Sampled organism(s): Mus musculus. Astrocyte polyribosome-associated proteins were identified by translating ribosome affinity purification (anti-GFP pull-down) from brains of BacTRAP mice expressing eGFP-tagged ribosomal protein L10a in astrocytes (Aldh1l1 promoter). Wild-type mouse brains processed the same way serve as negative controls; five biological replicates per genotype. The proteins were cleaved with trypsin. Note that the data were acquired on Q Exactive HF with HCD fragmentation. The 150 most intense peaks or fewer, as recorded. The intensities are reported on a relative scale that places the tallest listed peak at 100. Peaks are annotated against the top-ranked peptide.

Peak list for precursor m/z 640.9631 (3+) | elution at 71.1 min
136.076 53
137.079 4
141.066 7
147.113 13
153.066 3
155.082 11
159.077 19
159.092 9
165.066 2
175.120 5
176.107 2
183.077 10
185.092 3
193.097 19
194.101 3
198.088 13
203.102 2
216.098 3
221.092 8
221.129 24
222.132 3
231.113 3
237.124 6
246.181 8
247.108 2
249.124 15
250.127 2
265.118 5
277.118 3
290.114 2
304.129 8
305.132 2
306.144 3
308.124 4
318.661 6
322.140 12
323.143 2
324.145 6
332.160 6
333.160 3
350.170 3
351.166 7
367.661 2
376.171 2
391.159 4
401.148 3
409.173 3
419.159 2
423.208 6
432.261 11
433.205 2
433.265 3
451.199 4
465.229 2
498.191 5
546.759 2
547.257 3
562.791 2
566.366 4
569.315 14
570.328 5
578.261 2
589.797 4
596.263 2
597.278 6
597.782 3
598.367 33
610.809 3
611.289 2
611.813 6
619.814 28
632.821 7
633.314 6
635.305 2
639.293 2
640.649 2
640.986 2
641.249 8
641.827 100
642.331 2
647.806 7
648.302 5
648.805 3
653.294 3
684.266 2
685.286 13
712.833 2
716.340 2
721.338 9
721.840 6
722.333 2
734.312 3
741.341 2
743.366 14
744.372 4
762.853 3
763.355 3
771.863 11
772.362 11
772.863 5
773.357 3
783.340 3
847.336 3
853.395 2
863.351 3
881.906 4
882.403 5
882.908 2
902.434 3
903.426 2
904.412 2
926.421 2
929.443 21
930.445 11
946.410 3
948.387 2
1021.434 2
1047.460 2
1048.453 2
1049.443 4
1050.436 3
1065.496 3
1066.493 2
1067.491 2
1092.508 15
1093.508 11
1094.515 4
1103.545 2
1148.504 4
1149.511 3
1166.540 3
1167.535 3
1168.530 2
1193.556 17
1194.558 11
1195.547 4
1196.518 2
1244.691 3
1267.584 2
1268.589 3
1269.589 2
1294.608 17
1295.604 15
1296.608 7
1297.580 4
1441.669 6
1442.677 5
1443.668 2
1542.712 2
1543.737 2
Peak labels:
147.113: y1
246.181: y2
432.261: y3
569.315: y4
1193.556: y8
597.278: y8++
1294.608: y9
647.806: y9++
1441.669: y10
721.338: y10++
1542.712: y11
771.863: y11++
853.395: y12++
881.906: y13++
159.077: b2
216.098: b3
639.293: y9-NH3++
712.833: y10-NH3++
762.853: y11-H2O++
141.066: b2-H2O
198.088: b3-H2O
290.114: int. SGY-H2O
304.129: int. GYT-H2O
308.124: int. SGY
322.140: int. GYT
332.160: int. TFT-H2O
350.170: int. TFT
409.173: int. SGYT
136.076: imm(Y)
159.092: imm(W)
137.079: imm(Y) isotope
305.132: int. GYT-H2O isotope
323.143: int. GYT isotope
433.265: y3 isotope
597.782: y8++ isotope
648.302: y9++ isotope
648.805: y9++ 2nd isotope
721.840: y10++ isotope
763.355: y11-H2O++ isotope
772.362: y11++ isotope
772.863: y11++ 2nd isotope
882.403: y13++ isotope
882.908: y13++ 2nd isotope
1194.558: y8 isotope
1295.604: y9 isotope
1296.608: y9 2nd isotope
1442.677: y10 isotope
1443.668: y10 2nd isotope
Interpretation: ASGYTFTSYWM[+57.0215]HWVK (prob. 70%)
Precursor neutral mass: 1919.867 Da